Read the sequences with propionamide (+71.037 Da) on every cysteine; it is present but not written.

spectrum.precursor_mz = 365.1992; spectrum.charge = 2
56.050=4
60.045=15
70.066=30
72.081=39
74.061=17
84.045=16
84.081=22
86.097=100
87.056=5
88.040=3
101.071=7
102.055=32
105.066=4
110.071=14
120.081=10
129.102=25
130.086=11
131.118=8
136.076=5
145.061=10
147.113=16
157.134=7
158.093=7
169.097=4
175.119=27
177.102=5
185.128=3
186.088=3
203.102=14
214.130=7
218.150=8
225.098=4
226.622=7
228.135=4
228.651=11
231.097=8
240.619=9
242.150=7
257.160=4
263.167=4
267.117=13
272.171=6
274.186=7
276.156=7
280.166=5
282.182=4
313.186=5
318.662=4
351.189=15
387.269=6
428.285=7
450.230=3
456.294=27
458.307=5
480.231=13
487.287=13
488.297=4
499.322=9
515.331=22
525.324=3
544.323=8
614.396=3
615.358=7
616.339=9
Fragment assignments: 175.119 -> y_1, 456.294 -> y_4, 228.651 -> y_4++, 145.061 -> b_2, 158.093 -> y_1-NH3, 60.045 -> a_1, 282.182 -> int PAL, 70.066 -> immonium P, 84.045 -> immonium E-H2O, 86.097 -> immonium L/I, 102.055 -> immonium E
First choice: SGEPALR [80%] / anything else [20%]
Measured neutral mass: 728.384 Da

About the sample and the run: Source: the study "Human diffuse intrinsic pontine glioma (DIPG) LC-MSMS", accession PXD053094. The biological source of the sample is Homo sapiens. Conditions of this sample: material: anti-Flag immunoprecipitate from whole-cell lysate; extract: Flag affinity pull-down, SDS-PAGE gel bands. The peptides result from digestion with trypsin. The measurements used Q Exactive HF as the mass spectrometer and HCD for fragmentation.